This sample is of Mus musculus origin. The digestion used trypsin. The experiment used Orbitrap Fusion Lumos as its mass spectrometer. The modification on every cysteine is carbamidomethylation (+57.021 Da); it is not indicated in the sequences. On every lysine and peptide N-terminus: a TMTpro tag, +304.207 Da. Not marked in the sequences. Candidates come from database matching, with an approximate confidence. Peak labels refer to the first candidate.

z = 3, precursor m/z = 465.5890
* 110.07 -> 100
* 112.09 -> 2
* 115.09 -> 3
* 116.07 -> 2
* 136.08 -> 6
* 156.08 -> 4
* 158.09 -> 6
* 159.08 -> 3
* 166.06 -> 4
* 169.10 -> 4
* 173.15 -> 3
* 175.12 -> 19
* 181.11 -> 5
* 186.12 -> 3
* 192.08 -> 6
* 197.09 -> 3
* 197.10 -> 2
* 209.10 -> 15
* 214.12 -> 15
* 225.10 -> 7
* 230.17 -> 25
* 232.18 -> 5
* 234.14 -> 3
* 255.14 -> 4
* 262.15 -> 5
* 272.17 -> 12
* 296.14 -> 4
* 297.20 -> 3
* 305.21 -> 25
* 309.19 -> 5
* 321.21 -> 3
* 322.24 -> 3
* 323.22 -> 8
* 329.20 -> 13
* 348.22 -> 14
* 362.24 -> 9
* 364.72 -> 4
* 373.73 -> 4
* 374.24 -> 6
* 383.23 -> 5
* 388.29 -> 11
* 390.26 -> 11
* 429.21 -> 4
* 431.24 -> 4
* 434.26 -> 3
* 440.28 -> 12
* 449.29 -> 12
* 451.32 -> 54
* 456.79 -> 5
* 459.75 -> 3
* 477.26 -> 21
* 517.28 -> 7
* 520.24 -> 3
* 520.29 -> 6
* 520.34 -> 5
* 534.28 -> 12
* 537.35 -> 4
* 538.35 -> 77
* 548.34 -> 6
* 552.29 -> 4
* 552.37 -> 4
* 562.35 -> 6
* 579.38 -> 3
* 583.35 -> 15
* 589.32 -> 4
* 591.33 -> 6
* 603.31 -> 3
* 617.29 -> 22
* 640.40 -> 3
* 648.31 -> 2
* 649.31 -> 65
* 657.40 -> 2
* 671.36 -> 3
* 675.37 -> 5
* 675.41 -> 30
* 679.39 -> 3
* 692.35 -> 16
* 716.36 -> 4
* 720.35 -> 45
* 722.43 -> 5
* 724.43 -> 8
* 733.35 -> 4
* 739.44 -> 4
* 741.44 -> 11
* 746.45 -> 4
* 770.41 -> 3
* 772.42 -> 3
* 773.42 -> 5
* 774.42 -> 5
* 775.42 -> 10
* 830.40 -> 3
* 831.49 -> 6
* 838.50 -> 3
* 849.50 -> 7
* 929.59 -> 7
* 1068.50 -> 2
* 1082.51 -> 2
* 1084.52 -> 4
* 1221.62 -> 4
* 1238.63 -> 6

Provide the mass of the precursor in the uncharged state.
(m/z − 1.00728) × 3 = 1393.745 Da.

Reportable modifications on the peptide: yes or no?
Yes - deamidation on N4.

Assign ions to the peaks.
H immonium	110.07
int(AH-CO)	181.11
int(HS-CO)	197.10
int(AH)	209.10
int(HS)	225.10
int(AHS)	296.14
tag ion	305.21
y3-H2O²⁺	329.20
b1	362.24
y4-H2O²⁺	364.72
y4²⁺	373.73
b6²⁺	429.21
y5²⁺	431.24
y1	451.32
y6²⁺	459.75
b2	477.26
y2-H2O	520.34
b3	534.28
y2	538.35
b4	649.31
y3-H2O	657.40
y3	675.41
a5	692.35
b5	720.35
y4	746.45

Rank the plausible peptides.
GDGN[Deamidated]AHSK (secure)

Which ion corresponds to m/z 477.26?
m/z: 477.26 | Ion: b2 | Description: the first 2 residues (GD), charge 1+

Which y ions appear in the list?
y1, y2, y3, y4, y5 and y6.

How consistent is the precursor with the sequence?
The calculated m/z is 465.5888, so the error is +0.3 ppm.

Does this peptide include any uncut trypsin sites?
Missed sites: 0.